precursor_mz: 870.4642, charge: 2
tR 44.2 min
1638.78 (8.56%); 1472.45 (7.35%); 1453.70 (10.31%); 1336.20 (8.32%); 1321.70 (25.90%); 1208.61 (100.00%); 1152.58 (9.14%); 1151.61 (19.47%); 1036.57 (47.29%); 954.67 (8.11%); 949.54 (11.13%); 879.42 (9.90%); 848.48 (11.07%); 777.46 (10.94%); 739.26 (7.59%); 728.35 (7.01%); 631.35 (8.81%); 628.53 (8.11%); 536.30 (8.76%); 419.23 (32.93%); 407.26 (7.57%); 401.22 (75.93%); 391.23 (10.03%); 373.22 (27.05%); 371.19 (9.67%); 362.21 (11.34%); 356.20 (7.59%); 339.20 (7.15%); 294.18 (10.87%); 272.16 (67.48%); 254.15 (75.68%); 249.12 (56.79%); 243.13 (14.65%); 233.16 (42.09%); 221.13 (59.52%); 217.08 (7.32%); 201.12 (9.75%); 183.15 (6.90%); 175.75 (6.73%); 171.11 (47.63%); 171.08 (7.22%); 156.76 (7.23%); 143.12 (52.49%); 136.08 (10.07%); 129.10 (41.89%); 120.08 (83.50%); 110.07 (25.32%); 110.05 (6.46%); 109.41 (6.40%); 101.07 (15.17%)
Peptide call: AVTFIGN[Deamidated]STAIQELFK, probability 0.99
Chemical formula: C80H126N18O25 | Precursor error: -0.2 ppm | Explained intensity: 78% | Cleavages seen: 12 of 15 | Protein match: Tubulin beta chain (TUBB, P07437) | Residues the ladder does not order: A1-V2, I11-Q12, F15-K16
Peak labels: [(1208.61, "y11"), (120.08, "imm F"), (401.22, "b4-H2O"), (254.15, "b3-H2O"), (272.16, "b3"), (221.13, "TF-CO internal"), (249.12, "TF internal"), (143.12, "a2"), (171.11, "b2"), (1036.57, "y9"), (129.10, "y1-H2O"), (419.23, "b4"), (1321.70, "y12"), (1151.61, "y10"), (101.07, "imm Q"), (243.13, "EL internal"), (362.21, "TFI internal"), (949.54, "y8"), (848.48, "y7"), (777.46, "y6"), (294.18, "y2"), (391.23, "a4"), (201.12, "VT internal"), (371.19, "IQE internal"), (536.30, "y4"), (407.26, "y3")]

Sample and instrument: The sample was obtained from Homo sapiens. MS2 fragmentation method: HCD.